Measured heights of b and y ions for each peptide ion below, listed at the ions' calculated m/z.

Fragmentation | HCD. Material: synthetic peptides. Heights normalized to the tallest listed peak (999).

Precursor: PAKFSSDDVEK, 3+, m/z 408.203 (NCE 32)
147.113|999[y1] 169.097|310[b2] 188.116|30[y3++] 222.634|50[b4++] 266.150|70[b5++] 276.155|699[y2] 297.192|290[b3] 309.666|40[b6++]
367.179|180[b7++] 375.224|549[y3] 424.693|829[b8++] 444.261|250[b4] 474.227|60[b9++] 490.251|619[y4] 527.756|160[y9++] 531.293|110[b5]
563.275|150[y10++] 605.278|509[y5] 692.310|400[y6] 733.352|110[b7] 779.342|519[y7] 848.378|450[b8] 926.410|719[y8] 947.447|70[b9]

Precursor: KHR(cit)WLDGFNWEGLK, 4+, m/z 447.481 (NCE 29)
147.113|549[y1] 260.197|50[y2] 266.161|110[b2] 305.166|30[b4++] 316.674|40[y5++] 317.218|999[y3] 361.708|40[b5++] 419.222|50[b6++]
423.246|50[b3] 446.261|519[y4] 447.733|170[b7++] 521.267|50[b8++] 578.288|130[b9++] 609.326|50[b4] 632.340|310[y5] 722.410|30[b5]
746.383|120[y6] 837.437|50[b6] 894.458|100[b7] 1041.526|40[b8] 1155.569|40[b9]

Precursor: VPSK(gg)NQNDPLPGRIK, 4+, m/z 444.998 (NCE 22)
147.113|10[y1] 197.128|30[b2] 260.841|20[y7+++] 284.160|10[b3] 285.690|260[y5++] 320.674|30[b5++] 342.232|10[y6++] 384.704|30[b6++]
390.758|400[y7++] 441.725|20[b7++] 448.272|120[y8++] 473.319|30[y4] 499.239|340[b8++] 505.293|170[y9++] 526.298|10[b4] 527.622|90[y13+++]
547.765|180[b9++] 559.973|559[y14+++] 569.322|40[y10++] 570.372|999[y5] 604.307|40[b10++] 626.344|20[y11++] 640.341|20[b5] 683.456|10[y6]
768.400|10[b6] 780.509|50[y7] 997.470|10[b8]

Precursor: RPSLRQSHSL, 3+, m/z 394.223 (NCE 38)
110.071|999[immonium H] 132.102|230[y1] 219.134|120[y2] 254.161|70[b2] 305.693|220[b5++] 341.193|140[b3] 369.722|110[b6++] 413.238|330[b7++]
454.277|140[b4] 481.768|90[b8++] 610.378|50[b5] 738.437|50[b6] 825.469|60[b7]

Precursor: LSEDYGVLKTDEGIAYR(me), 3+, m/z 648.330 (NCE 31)
189.135|90[y1] 201.123|280[b2] 330.166|10[b3] 352.198|50[y2] 423.235|190[y3] 445.193|100[b4] 533.780|210[y9++] 536.319|40[y4]
590.322|230[y10++] 593.341|220[y5] 608.256|10[b5] 639.856|80[y11++] 668.367|509[y12++] 722.383|210[y6] 749.899|519[y13++] 764.346|30[b7]
807.412|390[y14++] 837.410|190[y7] 871.933|569[y15++] 877.430|10[b8] 915.449|999[y16++] 938.458|579[y8] 1066.553|270[y9] 1179.637|230[y10]
1278.705|20[y11] 1335.727|30[y12]